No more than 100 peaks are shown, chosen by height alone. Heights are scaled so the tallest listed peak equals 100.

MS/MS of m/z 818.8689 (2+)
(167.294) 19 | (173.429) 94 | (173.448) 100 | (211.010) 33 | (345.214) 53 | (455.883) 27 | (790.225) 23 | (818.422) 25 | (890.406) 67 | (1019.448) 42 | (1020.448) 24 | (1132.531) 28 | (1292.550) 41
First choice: SGSLC(cam)LEGAC(cam)GEAPTK (0.90)
Modified residues: carbamidomethylation on C5 and carbamidomethylation on C10
Molecular formula: C65H109N19O26S2
Precursor error: -0.0 ppm
Explained intensity: 37%
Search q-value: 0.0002
Protein match: Coiled-coil domain containing 185 (Ccdc185, Q3V118)
Protein positions: 96-111
Taxon: Mus musculus
Order not shown by the fragments: S1-C5, G8-A13, P14-K16
Assignments: 345.214 y3 +PTK; 890.406 y9; 1019.448 y10 +E; 1132.531 y11 +L; 1020.448 y10 iso1

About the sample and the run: The material is from Mus musculus. Experimental condition: material: testis lysate; treatment: SLX/SLXL1 antibody immunoprecipitation. The proteins had been digested by trypsin. The data were collected using HCD fragmentation.